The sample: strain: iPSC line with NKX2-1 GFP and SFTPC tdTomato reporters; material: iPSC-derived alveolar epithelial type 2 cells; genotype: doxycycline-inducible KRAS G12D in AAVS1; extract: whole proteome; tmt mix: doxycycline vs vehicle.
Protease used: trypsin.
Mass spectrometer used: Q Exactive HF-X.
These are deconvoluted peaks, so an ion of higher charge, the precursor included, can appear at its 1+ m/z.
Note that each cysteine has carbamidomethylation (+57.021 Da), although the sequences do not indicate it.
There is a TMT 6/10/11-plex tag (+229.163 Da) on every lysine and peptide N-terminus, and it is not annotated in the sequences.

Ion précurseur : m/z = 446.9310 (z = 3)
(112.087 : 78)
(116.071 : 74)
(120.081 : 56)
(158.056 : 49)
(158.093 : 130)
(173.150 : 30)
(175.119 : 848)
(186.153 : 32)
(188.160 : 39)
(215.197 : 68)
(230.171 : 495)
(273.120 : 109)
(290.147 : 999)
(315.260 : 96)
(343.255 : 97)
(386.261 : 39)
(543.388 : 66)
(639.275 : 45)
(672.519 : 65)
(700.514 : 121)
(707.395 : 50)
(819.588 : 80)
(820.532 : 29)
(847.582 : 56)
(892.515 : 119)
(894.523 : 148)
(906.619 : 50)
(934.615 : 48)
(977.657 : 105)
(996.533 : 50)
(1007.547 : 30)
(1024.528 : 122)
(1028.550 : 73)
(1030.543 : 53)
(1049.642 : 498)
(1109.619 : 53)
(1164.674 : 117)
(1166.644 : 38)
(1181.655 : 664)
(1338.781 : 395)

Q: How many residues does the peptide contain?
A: Its length is 7 residues.

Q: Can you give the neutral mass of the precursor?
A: It comes to 1337.771 Da, via (m/z − 1.00728) × 3.

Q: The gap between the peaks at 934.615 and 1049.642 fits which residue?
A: The residue matching the gap of 115.027 is aspartate (D), residue mass 115.027.

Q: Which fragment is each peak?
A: 112.087 [imm R-NH3], 120.081 [imm F], 158.093 [y1-NH3], 175.119 [y1], 230.171 [whole tag], 273.120 [y2-NH3], 290.147 [y2], 315.260 [a1], 343.255 [b1], 639.275 [y5], 672.519 [a2], 700.514 [b2], 707.395 [int KFSD], 819.588 [a3], 847.582 [b3], 906.619 [a4], 934.615 [b4], 996.533 [y6], 1049.642 [b5], 1164.674 [b6], 1338.781 [precursor]

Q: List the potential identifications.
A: IKFSDDR
P(correct): 0.99

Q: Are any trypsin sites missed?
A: Total missed: 1 (after K2).

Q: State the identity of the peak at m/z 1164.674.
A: What appears at m/z 1164.674 is b6, namely the first 6 residues (IKFSDD), charge 1+.